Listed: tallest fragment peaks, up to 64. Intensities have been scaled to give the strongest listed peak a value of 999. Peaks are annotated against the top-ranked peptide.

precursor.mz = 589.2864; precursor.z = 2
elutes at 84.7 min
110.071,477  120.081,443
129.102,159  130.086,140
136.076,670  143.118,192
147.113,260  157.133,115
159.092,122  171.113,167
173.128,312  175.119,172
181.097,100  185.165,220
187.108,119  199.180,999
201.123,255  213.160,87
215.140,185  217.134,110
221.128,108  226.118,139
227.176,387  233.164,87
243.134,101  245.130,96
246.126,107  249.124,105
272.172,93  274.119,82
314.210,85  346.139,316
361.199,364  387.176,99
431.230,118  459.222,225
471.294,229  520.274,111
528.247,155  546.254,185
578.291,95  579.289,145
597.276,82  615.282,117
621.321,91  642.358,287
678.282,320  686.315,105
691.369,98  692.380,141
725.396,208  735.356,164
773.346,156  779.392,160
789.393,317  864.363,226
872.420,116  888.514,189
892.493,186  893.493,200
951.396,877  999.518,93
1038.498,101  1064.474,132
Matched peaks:
- 175.119: y1 +R
- 361.199: y2 +W
- 678.282: y5 +SDD
- 864.363: y6 +W
- 951.396: y7 +S
- 1064.474: y8 +L
- 227.176: b2 +LL
- 314.210: b3 +S
- 199.180: a2
- 159.092: immonium W
Ranked matches:
* LLSWSDDWR - 0.99
Molecular formula: C54H76N14O16
Monoisotopic mass: 1176.5564 Da
Precursor error: +1.6 ppm
Matched intensity: 28%
Bond coverage: 6 of 8
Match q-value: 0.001
Protein: 5', 3'-nucleotidase, cytosolic (Nt5c, D3ZWR1)
Location: 241-249
Protein's organism: Rattus norvegicus
Neutral mass: 1176.558 Da

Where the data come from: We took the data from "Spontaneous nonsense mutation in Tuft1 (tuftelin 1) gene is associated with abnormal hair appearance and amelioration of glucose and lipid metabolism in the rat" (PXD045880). Derived from Rattus norvegicus. Experimental condition: strain: BXH6 recombinant inbred; material: liver; genotype: wild type. Proteins were digested with trypsin. How were the spectra acquired? On Orbitrap Exploris 480, using HCD.